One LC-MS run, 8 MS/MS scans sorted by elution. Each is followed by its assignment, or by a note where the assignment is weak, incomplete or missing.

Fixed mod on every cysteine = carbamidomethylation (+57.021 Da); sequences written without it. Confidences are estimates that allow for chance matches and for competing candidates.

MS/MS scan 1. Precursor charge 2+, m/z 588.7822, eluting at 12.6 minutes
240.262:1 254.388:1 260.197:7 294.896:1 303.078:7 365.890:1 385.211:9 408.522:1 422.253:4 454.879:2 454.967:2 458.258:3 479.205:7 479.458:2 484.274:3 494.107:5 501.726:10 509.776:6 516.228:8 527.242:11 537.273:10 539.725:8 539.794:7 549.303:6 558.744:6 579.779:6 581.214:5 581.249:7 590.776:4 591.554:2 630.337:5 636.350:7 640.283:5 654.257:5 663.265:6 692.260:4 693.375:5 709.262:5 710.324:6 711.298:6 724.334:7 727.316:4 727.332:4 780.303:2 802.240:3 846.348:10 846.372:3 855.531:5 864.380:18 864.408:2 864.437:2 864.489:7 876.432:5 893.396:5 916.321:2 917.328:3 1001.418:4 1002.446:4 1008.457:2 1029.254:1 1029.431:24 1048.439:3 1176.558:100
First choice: ALQHSY(+79.97)LHK (fairly confident, 90%)
Monoisotopic mass: 1175.5489 Da
Cleavages seen: 5 of 8
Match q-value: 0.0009
Annotation: [(1176.56, "precursor"), (864.38, "y6"), (537.27, "b5"), (539.79, "precursor-H3PO4 2+"), (579.78, "precursor-H2O 2+"), (893.40, "b7"), (640.28, "y4"), (727.32, "y5"), (846.37, "y6-H2O"), (780.30, "b6")]

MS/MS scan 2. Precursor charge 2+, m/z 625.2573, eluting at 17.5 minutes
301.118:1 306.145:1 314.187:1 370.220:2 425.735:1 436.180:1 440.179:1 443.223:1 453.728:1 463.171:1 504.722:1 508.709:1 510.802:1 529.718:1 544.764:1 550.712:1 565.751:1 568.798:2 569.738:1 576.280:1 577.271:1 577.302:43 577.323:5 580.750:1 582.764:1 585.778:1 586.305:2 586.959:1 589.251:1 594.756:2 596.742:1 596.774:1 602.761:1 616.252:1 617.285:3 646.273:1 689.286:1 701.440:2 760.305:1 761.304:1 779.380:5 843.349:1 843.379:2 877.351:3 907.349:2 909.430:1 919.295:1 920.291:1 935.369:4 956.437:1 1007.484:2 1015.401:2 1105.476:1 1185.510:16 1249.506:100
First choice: SFAHCASVY(+79.97)K (fairly confident, 85%); or SFAHCAS(+79.97)VYK (doubtful, 5%)
The doubt is over which residue is modified.
Monoisotopic mass: 1248.4999 Da
Cleavages seen: 3 of 9
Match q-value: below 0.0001
Annotation (top candidate): [(1249.51, "precursor"), (1015.40, "y8"), (616.25, "precursor-H2O 2+"), (306.15, "b3"), (761.30, "b7")]

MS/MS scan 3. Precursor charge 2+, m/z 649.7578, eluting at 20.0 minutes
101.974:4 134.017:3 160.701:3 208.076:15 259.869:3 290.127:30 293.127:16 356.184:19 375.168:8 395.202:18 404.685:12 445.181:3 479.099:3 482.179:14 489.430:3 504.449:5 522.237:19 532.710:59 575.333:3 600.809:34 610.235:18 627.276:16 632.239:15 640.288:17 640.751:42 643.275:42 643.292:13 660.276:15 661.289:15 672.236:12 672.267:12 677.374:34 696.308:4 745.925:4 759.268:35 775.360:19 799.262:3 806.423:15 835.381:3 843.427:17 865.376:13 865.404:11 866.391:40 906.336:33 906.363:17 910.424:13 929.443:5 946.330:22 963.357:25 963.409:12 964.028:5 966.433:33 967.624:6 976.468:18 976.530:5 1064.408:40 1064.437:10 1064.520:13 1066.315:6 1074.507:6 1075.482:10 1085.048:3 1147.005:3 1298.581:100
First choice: AYTGFSSNS(+79.97)ER (leaning, 65%); or AYTGFSS(+79.97)NSER (doubtful, 30%)
The doubt is over which residue is modified.
Annotation (top candidate): [(532.71, "y9 2+"), (640.75, "precursor-H2O 2+"), (1064.41, "y9"), (759.27, "y6"), (966.43, "y9-H3PO4"), (906.34, "y7"), (963.36, "y8"), (946.33, "y8-NH3"), (522.24, "b5-H2O"), (627.28, "b6"), (661.29, "y6-H3PO4"), (482.18, "y8 2+"), (865.38, "y8-H3PO4"), (672.24, "y5"), (404.69, "y7-H3PO4 2+"), (375.17, "b4-H2O")]

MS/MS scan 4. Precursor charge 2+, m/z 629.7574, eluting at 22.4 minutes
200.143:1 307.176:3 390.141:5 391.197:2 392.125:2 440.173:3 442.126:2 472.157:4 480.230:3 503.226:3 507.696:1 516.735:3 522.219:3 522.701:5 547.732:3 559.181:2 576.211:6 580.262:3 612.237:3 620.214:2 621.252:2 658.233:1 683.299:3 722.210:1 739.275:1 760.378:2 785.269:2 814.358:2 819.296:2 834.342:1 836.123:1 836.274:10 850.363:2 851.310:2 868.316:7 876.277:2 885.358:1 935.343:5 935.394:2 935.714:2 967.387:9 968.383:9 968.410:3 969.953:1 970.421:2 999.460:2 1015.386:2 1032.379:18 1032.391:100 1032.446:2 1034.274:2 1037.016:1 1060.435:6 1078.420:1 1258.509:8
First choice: YQVEYDAY(+79.97)K (fairly confident, 90%)
Monoisotopic mass: 1257.4955 Da
Cleavages seen: 5 of 8
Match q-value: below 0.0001
Annotation: [(968.38, "y7 M+1"), (967.39, "y7"), (1258.51, "precursor"), (868.32, "y6"), (576.21, "y4"), (390.14, "y2"), (683.30, "b5"), (621.25, "precursor-NH3 2+"), (559.18, "y4-NH3"), (391.20, "b3"), (1078.42, "y8-NH3"), (739.28, "y5")]

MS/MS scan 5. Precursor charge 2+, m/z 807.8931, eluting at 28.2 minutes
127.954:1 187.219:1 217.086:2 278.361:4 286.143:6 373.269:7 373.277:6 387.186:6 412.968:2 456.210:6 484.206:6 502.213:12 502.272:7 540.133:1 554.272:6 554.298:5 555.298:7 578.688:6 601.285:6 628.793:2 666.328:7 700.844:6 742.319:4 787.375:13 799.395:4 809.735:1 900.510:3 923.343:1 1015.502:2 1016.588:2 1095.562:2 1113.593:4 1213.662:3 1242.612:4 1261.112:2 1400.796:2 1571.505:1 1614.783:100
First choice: DVASEVNLTAY(+79.97)KPK (fairly confident, 90%)
Monoisotopic mass: 1613.7702 Da
Cleavages seen: 6 of 13
Annotation: [(1614.78, "precursor"), (787.38, "y6"), (502.21, "b5"), (700.84, "y12 2+"), (601.29, "b6"), (286.14, "b3"), (484.21, "b5-H2O"), (387.19, "int VASE"), (1242.61, "y10"), (1095.56, "y9-H2O")]

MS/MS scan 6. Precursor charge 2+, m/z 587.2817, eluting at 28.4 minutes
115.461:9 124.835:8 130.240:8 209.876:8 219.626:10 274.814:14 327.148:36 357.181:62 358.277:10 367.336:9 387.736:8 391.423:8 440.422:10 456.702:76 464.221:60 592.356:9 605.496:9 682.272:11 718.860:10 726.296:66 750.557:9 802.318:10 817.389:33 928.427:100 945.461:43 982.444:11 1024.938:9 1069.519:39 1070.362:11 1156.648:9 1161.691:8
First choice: DIQTNVY(+79.97)IK (leaning, 70%)
Annotation: [(928.43, "y7-NH3"), (357.18, "b3"), (464.22, "y7-H2O 2+"), (945.46, "y7"), (817.39, "y6")]

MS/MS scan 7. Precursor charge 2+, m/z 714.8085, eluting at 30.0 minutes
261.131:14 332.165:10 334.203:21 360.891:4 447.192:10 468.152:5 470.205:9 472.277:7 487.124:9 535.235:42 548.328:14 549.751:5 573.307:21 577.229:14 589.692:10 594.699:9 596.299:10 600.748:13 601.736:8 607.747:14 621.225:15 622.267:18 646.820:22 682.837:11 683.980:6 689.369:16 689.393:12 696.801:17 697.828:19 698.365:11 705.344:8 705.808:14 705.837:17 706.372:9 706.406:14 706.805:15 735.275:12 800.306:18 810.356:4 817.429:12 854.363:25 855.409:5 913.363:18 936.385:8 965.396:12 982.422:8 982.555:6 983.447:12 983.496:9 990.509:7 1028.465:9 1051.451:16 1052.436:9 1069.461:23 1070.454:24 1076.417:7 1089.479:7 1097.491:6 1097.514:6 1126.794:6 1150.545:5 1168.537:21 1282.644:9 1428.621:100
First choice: EMVSQY(+79.97)LYTSK (leaning, 75%); or EMVSQYLY(+79.97)TSK (doubtful, 15%)
The doubt is over which residue is modified.
Annotation (top candidate): [(1428.62, "precursor"), (535.24, "y8 2+"), (854.36, "y6"), (1069.46, "y8"), (1168.54, "y9"), (913.36, "b7-H2O"), (1051.45, "y8-H2O"), (705.81, "precursor-H2O 2+"), (965.40, "y7-NH3"), (447.19, "b4"), (332.17, "a3"), (1052.44, "y8-NH3"), (982.42, "y7"), (1076.42, "b8-H2O")]

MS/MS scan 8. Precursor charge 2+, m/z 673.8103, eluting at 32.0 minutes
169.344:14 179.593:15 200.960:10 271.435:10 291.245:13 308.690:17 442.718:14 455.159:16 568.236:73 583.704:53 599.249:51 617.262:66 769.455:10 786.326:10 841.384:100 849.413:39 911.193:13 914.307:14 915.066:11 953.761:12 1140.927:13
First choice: LVCDEIY(+79.97)NIK (tentative, 60%)
Annotation: [(841.38, "y6-H2O"), (617.26, "b5"), (599.25, "b5-H2O")]

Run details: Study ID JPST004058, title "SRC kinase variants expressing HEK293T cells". The biological material was derived from Homo sapiens. Sample details: strain: HEK293T; material: cell lysate; extract: TiO2 phosphopeptide enrichment. Proteins were cut into peptides with trypsin.